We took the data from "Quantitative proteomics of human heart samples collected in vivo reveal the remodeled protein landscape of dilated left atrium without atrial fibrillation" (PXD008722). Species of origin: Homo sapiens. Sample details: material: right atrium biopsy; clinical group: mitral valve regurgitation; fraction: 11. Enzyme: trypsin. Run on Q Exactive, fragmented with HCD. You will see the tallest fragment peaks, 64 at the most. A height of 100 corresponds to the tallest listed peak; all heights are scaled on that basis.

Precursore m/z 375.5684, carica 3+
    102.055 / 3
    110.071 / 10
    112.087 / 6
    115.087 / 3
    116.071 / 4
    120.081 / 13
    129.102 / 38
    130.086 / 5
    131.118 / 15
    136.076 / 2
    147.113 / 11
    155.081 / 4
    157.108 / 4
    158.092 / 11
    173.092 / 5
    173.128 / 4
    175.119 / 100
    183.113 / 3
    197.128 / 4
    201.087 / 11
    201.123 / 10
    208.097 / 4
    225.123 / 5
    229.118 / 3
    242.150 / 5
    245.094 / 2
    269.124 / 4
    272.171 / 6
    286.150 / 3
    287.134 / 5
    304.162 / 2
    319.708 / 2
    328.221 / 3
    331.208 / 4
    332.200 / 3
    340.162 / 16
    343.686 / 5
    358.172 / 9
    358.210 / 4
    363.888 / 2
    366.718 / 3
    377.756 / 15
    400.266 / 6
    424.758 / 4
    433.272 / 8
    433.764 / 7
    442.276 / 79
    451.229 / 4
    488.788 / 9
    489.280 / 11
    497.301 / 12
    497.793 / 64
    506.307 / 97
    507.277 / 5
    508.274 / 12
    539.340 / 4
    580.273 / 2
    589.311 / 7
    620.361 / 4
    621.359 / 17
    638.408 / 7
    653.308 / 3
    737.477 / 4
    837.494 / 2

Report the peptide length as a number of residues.
Residue count: 9.

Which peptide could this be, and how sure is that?
LQEVVRKPR
Confidence: 99%
Other candidates: n/a

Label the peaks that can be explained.
y1 at 175.119 | y2 at 272.171 | y3 at 400.266 | y5(2+) at 328.221 | y6(2+) at 377.756 | y7(2+) at 442.276 | y8(2+) at 506.307 | b2 at 242.150 | y1-H2O at 157.108 | y1-NH3 at 158.092 | y4-NH3 at 539.340 | y5-NH3 at 638.408 | y5-NH3(2+) at 319.708 | y6-NH3 at 737.477 | y7-H2O(2+) at 433.272 | y7-NH3(2+) at 433.764 | y8-H2O(2+) at 497.301 | y8-NH3(2+) at 497.793 | b2-NH3 at 225.123 | int(EV-CO) at 201.123 | int(EV) at 229.118 | immonium E at 102.055 | immonium R-NH3 at 112.087

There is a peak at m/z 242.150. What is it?
The signal at m/z 242.150 corresponds to b2, namely the first 2 residues (LQ), charge 1+.